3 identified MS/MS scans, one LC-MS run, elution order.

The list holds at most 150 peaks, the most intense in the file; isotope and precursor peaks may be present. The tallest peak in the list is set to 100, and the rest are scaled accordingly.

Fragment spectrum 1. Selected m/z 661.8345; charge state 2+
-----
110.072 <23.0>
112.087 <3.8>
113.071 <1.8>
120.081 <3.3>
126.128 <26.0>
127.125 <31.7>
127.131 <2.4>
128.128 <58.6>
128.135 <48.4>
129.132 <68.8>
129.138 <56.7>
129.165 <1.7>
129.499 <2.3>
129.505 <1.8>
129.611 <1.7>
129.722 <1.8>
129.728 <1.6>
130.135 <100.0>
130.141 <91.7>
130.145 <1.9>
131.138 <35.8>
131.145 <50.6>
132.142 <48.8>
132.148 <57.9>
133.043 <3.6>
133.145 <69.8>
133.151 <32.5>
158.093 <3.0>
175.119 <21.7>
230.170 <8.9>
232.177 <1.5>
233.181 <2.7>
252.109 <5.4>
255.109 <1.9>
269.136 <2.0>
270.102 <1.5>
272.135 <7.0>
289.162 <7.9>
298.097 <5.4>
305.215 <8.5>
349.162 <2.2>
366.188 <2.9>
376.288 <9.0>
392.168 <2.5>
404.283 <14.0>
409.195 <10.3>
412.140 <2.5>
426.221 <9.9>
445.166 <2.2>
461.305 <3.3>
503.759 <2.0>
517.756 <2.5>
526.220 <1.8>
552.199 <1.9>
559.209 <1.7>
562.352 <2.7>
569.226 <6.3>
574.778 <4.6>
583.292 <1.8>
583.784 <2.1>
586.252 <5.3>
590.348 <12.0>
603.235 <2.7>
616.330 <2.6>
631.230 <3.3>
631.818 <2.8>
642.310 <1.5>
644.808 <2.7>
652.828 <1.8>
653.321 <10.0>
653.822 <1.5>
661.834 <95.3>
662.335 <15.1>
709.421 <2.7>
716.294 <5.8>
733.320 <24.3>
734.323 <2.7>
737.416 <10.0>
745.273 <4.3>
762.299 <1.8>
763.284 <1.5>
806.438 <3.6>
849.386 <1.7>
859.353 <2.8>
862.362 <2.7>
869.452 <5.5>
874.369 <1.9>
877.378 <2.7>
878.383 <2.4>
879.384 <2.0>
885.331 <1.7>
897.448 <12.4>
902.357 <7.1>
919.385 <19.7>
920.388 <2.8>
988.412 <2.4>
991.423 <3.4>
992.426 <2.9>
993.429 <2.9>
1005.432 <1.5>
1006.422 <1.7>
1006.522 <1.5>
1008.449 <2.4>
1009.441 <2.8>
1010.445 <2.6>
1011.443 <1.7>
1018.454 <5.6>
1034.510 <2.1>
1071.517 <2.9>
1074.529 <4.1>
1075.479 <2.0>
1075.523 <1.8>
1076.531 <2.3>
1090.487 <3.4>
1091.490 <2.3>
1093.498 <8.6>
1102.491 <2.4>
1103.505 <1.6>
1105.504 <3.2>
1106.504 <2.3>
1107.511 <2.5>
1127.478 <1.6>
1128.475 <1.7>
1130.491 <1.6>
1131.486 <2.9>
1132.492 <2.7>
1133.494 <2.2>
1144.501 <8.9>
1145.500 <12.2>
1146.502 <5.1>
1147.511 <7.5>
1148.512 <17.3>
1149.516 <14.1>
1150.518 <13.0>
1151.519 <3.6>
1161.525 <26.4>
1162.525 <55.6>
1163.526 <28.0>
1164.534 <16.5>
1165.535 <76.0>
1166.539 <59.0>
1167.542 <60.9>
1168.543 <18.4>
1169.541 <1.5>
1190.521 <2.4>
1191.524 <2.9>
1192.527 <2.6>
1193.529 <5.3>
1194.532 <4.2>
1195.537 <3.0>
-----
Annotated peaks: reporter = 130.135, parent^2 = 661.834, reporter = 130.141, reporter = 133.145, reporter = 129.132, reporter = 128.128, reporter = 132.148, reporter = 129.138, reporter = 131.145, reporter = 132.142, reporter = 128.135, reporter = 131.138, reporter = 133.151, reporter = 127.125, reporter = 126.128, y5 = 733.320, imm H = 110.072, y1 = 175.119, y7 = 919.385, parent^2 iso1 = 662.335, b1 = 404.283, b5 = 897.448, b3 = 590.348, y3-17 = 409.195, parent-17^2 = 653.321, b4 = 737.416, y3 = 426.221, a1 = 376.288, intact tag = 305.215, y2 = 289.162, y7-17 = 902.357, y2-17 = 272.135, y4-17 = 569.226, y5-17 = 716.294, a5 = 869.452, y4 = 586.252, b7^2 = 574.778, imm R-17 = 112.087, imm C(cam) = 133.043, b2 = 461.305, imm F = 120.081, y1-17 = 158.093, y7 iso1 = 920.388, y6 = 862.362, a4 = 709.421, y5 iso1 = 734.323, a3 = 562.352, internal C(+57.02)HN = 412.140, b6^2 = 517.756, reporter = 127.131, internal FC(+57.02)H = 445.166, b6 = 1034.510, reporter = 130.145, parent-18^2 = 652.828, internal FC(+57.02)HN = 559.209, parent-17^2 iso1 = 653.822
Candidates: {"(+304.21)-VGEFC(+57.02)HNR": 0.99}
Molecular formula: C50[13C]7H88N16[15N]2O16S
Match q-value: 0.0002
Order taken from the database: none

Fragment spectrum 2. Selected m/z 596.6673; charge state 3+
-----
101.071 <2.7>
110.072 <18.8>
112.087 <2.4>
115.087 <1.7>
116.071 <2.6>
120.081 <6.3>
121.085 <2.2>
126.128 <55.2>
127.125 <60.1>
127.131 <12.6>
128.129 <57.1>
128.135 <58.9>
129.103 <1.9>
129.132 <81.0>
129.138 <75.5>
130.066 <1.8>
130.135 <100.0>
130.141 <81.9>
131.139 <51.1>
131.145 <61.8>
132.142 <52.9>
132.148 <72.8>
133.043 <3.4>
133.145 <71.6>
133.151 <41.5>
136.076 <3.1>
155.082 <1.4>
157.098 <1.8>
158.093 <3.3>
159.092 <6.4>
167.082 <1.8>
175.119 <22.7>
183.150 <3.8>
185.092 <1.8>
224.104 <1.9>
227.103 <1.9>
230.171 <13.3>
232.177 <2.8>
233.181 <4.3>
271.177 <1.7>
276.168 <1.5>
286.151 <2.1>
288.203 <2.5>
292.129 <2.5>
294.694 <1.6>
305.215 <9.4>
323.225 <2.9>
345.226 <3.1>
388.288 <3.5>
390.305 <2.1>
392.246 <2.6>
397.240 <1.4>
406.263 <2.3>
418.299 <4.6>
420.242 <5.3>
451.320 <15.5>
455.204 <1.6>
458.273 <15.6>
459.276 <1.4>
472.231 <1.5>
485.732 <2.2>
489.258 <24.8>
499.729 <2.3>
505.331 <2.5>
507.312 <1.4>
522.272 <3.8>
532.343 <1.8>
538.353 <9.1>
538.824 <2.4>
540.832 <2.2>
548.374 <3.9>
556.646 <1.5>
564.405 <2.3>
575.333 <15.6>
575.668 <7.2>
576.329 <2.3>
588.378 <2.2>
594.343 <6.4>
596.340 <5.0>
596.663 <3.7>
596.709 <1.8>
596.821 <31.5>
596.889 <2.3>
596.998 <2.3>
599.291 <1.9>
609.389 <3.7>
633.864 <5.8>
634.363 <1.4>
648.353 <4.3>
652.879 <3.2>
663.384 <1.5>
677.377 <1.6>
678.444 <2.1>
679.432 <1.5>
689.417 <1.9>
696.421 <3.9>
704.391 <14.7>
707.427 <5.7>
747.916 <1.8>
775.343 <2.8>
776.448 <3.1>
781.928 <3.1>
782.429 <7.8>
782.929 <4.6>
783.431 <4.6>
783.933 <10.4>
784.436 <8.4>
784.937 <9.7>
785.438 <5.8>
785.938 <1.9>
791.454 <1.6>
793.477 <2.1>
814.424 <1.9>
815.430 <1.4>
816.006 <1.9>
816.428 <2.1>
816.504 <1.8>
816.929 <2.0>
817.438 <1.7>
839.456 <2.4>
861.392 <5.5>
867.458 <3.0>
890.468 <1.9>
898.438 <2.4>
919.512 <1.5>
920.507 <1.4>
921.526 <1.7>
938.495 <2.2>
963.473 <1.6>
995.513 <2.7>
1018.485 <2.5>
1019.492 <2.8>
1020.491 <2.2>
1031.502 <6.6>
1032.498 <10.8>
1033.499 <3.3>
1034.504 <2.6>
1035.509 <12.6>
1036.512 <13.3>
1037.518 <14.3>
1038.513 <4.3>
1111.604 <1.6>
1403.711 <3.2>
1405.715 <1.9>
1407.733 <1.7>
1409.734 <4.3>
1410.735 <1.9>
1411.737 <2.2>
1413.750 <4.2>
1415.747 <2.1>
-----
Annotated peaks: reporter = 130.135, reporter = 130.141, reporter = 129.132, reporter = 129.138, reporter = 132.148, reporter = 133.145, reporter = 131.145, reporter = 127.125, reporter = 128.135, reporter = 128.129, reporter = 126.128, reporter = 132.142, reporter = 131.139, reporter = 133.151, y1 = 451.320, reporter = 127.131, intact tag = 305.215, y2 = 538.353, b3 = 594.343, b4 = 707.427, y4 = 696.421, parent^3 = 596.663, y3 = 609.389, imm C(cam) = 133.043, y5-17 = 776.448, b5 = 867.458, b7 = 995.513, b3-18 = 576.329, b1 = 406.263, b6 = 938.495, y5 = 793.477, b4-18 = 689.417, y7 = 921.526, a4 = 679.432, y5^2 = 397.240, b2 = 507.312
Candidates: {"(+304.21)-TTSLC(+57.02)AGPSASK(+304.21)": 0.90}
Molecular formula: C63[13C]14H132N16[15N]4O25S
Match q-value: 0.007
Order taken from the database: none

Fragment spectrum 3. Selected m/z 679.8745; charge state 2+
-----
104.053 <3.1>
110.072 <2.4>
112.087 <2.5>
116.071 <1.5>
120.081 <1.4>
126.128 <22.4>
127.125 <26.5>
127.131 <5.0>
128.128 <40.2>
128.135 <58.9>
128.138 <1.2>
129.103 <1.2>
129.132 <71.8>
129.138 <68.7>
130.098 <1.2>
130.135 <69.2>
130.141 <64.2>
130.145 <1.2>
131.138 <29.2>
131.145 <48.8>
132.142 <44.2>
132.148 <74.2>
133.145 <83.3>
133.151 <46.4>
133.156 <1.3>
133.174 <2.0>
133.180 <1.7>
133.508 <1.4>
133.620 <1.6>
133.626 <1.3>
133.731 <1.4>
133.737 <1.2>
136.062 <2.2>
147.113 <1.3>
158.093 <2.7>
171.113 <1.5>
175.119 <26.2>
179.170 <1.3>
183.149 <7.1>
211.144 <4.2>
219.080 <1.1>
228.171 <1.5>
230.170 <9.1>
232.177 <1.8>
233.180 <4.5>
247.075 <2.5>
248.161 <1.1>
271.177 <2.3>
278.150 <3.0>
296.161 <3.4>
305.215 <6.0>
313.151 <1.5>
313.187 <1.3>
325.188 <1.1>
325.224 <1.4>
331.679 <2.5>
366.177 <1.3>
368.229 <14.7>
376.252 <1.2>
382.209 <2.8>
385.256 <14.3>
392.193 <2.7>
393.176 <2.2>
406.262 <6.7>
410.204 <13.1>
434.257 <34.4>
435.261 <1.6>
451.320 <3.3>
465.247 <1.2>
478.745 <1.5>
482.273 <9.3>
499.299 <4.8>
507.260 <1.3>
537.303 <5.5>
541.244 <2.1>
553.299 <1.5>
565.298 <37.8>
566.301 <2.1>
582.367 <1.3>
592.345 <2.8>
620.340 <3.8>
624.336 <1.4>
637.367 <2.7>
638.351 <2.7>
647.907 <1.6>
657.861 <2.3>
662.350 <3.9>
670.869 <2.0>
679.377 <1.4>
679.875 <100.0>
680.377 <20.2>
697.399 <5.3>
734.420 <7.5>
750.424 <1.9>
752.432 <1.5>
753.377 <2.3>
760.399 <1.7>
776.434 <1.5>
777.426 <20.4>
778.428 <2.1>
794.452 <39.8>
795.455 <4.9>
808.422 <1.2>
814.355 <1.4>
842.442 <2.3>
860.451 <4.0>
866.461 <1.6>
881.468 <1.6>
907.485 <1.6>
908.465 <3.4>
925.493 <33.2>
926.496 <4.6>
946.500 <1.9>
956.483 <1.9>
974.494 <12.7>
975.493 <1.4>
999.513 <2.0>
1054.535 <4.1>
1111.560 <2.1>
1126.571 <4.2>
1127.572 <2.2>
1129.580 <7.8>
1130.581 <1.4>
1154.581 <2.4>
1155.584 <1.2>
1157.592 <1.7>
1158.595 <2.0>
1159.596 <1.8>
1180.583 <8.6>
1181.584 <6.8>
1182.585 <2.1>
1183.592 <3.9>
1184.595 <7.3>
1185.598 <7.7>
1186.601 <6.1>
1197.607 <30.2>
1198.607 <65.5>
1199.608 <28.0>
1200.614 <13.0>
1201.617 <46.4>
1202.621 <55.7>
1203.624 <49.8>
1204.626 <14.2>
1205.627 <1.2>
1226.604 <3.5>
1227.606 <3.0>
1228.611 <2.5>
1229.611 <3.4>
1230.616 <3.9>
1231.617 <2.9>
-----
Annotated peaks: parent^2 = 679.875, reporter = 133.145, reporter = 132.148, reporter = 129.132, reporter = 130.135, reporter = 129.138, reporter = 130.141, reporter = 128.135, reporter = 131.145, reporter = 133.151, reporter = 132.142, reporter = 128.128, y7 = 794.452, b2 = 565.298, b1 = 434.257, y8 = 925.493, reporter = 131.138, reporter = 127.125, y1 = 175.119, reporter = 126.128, y7-17 = 777.426, parent^2 iso1 = 680.377, y3-17 = 368.229, y3 = 385.256, internal PPTN = 410.204, b6 = 974.494, y4-17 = 482.273, internal PI-28 = 183.149, a1 = 406.262, intact tag = 305.215, a2 = 537.303, y6 = 697.399, reporter = 127.131, y7 iso1 = 795.455, y4 = 499.299, y8 iso1 = 926.496, internal PI = 211.144, b5 = 860.451, b3 = 662.350, internal PPTNPI = 620.340, y8-17 = 908.465, internal PPT = 296.161, imm M = 104.053, internal PPT-18 = 278.150, y1-17 = 158.093, imm R-17 = 112.087, y2-17 = 271.177, b5-18 = 842.442, y7-17 iso1 = 778.428, b2 iso1 = 566.301, parent-18^2 = 670.869, b6-18 = 956.483, a6 = 946.500, b1 iso1 = 435.261, y8-18 = 907.485, internal PTN = 313.151, b6 iso1 = 975.493, internal PPTNP = 507.260, reporter = 133.156, reporter = 130.145, reporter = 128.138, internal NPI = 325.188
Candidates: {"(+304.21)-EMPPTNPIR": 0.99}
Molecular formula: C53[13C]7H100N14[15N]2O17S
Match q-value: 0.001
Order taken from the database: P4-T5, P7-I8

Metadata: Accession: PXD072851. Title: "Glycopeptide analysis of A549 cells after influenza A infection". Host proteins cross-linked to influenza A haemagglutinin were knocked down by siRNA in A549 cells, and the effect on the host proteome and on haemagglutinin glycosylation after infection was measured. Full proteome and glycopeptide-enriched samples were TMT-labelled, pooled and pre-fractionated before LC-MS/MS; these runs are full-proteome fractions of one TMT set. Cells lysed in strong lysis buffer, trypsin digestion, TMT labelling, glycopeptide enrichment with phenylboronic acid beads (glyco proteome), off-line pre-fractionation, nano-LC-MS/MS on Orbitrap (Q Exactive Plus / Exploris 480). The sample: organism: Homo sapiens; influenza A virus; strain: A549; material: cells; fraction: F13. Peptides were produced with trypsin as the protease. Fragmented using HCD.